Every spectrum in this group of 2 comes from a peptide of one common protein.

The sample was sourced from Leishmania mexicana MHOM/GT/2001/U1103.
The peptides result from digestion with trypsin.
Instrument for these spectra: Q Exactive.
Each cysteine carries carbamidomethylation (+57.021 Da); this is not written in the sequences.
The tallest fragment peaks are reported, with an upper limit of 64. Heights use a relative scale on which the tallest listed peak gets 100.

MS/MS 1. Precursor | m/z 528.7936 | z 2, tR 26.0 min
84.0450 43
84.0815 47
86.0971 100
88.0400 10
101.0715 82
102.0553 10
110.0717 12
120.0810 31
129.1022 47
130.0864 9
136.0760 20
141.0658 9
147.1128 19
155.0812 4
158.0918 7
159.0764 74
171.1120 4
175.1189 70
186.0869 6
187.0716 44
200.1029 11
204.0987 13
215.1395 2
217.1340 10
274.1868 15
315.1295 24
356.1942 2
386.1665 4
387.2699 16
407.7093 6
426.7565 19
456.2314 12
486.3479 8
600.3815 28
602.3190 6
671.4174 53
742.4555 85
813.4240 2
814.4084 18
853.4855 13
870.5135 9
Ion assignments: {"175.1189": "y1", "274.1868": "y2", "387.2699": "y3", "600.3815": "y5", "671.4174": "y6", "742.4555": "y7", "870.5135": "y8", "187.0716": "b2", "315.1295": "b3", "386.1665": "b4", "158.0918": "y1-NH3", "853.4855": "y8-NH3", "88.0400": "a1", "159.0764": "a2", "186.0869": "internal AN", "200.1029": "internal AQ", "356.1942": "internal AANV", "84.0450": "imm. Q-NH3", "86.0971": "imm. L/I", "101.0715": "imm. Q"}
Possible identities:
- DAQAANVLVR: 99%

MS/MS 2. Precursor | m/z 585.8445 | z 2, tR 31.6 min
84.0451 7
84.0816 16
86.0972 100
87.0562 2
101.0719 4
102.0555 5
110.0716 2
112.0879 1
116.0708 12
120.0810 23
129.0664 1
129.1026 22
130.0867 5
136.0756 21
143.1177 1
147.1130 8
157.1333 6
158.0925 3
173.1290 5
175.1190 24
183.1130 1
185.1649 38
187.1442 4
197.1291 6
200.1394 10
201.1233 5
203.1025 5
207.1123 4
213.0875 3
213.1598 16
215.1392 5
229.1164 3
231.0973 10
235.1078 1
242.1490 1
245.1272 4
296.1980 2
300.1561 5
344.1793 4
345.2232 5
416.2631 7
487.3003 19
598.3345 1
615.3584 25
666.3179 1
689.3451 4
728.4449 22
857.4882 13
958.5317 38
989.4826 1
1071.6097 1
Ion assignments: {"175.1190": "y1", "345.2232": "y3", "416.2631": "y4", "487.3003": "y5", "615.3584": "y6", "728.4449": "y7", "857.4882": "y8", "958.5317": "y9", "1071.6097": "y10", "213.1598": "b2", "158.0925": "y1-NH3", "598.3345": "y6-NH3", "296.1980": "b3-H2O", "185.1649": "a2", "129.0664": "internal AG", "187.1442": "internal LT-CO", "197.1291": "internal LT-H2O", "203.1025": "internal TE-CO", "213.0875": "internal TE-H2O", "215.1392": "internal LT", "231.0973": "internal TE", "242.1490": "internal LQ", "344.1793": "internal LTE", "84.0451": "imm. E-H2O", "86.0972": "imm. L/I", "101.0719": "imm. Q", "102.0555": "imm. E", "112.0879": "imm. R-NH3"}
Possible identities:
- VLTELQAAGLR: 99%

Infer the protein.
Uncharacterized protein (LMXM_08_0420, E9AMC1).